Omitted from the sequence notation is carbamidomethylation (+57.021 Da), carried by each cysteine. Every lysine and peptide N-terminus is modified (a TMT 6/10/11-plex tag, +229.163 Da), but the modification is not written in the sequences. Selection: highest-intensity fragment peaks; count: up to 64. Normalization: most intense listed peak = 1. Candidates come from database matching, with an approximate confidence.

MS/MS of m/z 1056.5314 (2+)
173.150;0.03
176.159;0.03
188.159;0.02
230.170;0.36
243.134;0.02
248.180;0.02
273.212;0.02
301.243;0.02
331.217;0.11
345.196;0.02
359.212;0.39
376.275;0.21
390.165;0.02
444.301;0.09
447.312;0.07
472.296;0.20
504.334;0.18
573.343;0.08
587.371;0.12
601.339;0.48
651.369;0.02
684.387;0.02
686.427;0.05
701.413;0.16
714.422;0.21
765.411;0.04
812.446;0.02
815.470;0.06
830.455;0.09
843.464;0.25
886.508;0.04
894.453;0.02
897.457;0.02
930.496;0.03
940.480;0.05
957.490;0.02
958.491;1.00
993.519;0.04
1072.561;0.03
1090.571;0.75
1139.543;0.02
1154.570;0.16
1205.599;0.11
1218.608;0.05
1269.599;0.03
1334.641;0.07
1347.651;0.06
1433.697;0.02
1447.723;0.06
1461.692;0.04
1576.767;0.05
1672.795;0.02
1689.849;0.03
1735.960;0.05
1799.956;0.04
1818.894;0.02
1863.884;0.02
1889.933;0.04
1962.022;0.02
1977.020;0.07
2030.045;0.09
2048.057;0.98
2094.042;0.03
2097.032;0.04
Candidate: EIELEDPYENM(+15.99)GAK
Estimated probability: 99%
Modified residues: oxidation on M11
Molecular formula: C86[13C]8H148N18[15N]2O32S
Mass error: -0.8 ppm
Explained intensity: 77%
Bonds covered: 12 of 13
Order not fixed by the main ion series: P7-Y8
Peaks accounted for:
173.150;0.03 n/a
176.159;0.03 n/a
188.159;0.02 n/a
230.170;0.36 tag ion
243.134;0.02 IE internal
248.180;0.02 n/a
273.212;0.02 n/a
301.243;0.02 n/a
331.217;0.11 a_1
345.196;0.02 n/a
359.212;0.39 b_1
376.275;0.21 y_1
390.165;0.02 PYE internal
444.301;0.09 a_2
447.312;0.07 y_2
472.296;0.20 b_2
504.334;0.18 y_3
573.343;0.08 a_3
587.371;0.12 y_4-64
601.339;0.48 b_3
651.369;0.02 y_4
684.387;0.02 n/a
686.427;0.05 a_4
701.413;0.16 y_5-64
714.422;0.21 b_4
765.411;0.04 y_5
812.446;0.02 n/a
815.470;0.06 a_5
830.455;0.09 y_6-64
843.464;0.25 b_5
886.508;0.04 n/a
894.453;0.02 y_6
897.457;0.02 n/a
930.496;0.03 a_6
940.480;0.05 b_6-18
957.490;0.02 n/a
958.491;1.00 b_6
993.519;0.04 y_7-64
1072.561;0.03 n/a
1090.571;0.75 y_8-64
1139.543;0.02 n/a
1154.570;0.16 y_8
1205.599;0.11 y_9-64
1218.608;0.05 b_8
1269.599;0.03 y_9
1334.641;0.07 y_10-64
1347.651;0.06 b_9
1433.697;0.02 a_10
1447.723;0.06 y_11-64
1461.692;0.04 b_10
1576.767;0.05 y_12-64
1672.795;0.02 b_13-64
1689.849;0.03 y_13-64
1735.960;0.05 n/a
1799.956;0.04 n/a
1818.894;0.02 n/a
1863.884;0.02 n/a
1889.933;0.04 n/a
1962.022;0.02 n/a
1977.020;0.07 n/a
2030.045;0.09 n/a
2048.057;0.98 n/a
2094.042;0.03 n/a
2097.032;0.04 n/a

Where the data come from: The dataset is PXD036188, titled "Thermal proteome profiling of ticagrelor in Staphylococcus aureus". The sample was prepared from Staphylococcus aureus. The sample: tmt mix: ticagrelor doses and temperatures (2D thermal proteome profiling). Protein digestion was performed with trypsin. The instrument was Q Exactive.